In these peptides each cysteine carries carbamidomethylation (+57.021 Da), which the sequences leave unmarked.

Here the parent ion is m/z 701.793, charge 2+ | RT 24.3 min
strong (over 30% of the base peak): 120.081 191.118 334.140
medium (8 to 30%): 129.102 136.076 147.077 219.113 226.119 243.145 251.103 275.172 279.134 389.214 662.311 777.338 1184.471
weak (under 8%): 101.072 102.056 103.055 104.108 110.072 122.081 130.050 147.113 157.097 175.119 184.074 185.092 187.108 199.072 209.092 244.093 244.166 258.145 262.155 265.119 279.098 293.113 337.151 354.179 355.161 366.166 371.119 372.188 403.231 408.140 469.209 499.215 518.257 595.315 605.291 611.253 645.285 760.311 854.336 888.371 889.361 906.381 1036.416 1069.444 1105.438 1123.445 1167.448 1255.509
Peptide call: FADYEDGSENKQ
Estimated confidence: 0.99
Alternatives: none in contention
Formula: C59H83N15O25 | Calculated monoisotopic mass: 1401.5685 Da | Intensity explained: 72% | Measured neutral mass: 1401.571 Da | Residues the ladder does not order: none
Peaks accounted for:
| m/z | ion |
|---|---|
| 147.08 | y1 |
| 275.17 | y2 |
| 389.21 | y3 |
| 518.26 | y4 |
| 605.29 | y5 |
| 662.31 | y6 |
| 777.34 | y7 |
| 906.38 | y8 |
| 1069.44 | y9 |
| 1184.47 | y10 |
| 1255.51 | y11 |
| 219.11 | b2 |
| 334.14 | b3 |
| 130.05 | y1-17 |
| 258.15 | y2-17 |
| 372.19 | y3-17 |
| 645.29 | y6-17 |
| 760.31 | y7-17 |
| 888.37 | y8-18 |
| 889.36 | y8-17 |
| 1167.45 | y10-17 |
| 191.12 | a2 |
| 243.15 | internal-NK |
| 244.09 | internal-EN |
| 251.10 | internal-DY-28 |
| 265.12 | internal-YE-28 |
| 279.10 | internal-DY |
| 293.11 | internal-YE |
| 408.14 | internal-DYE |
| 101.07 | imm. Q |
| 102.06 | imm. E |
| 120.08 | imm. F |
| 136.08 | imm. Y |

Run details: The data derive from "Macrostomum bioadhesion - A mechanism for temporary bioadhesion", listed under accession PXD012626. Organism(s): Macrostomum lignano. Sample conditions: strain: DV1. The sample was digested using trypsin. Precursors were fragmented using HCD; instrument: Q Exactive.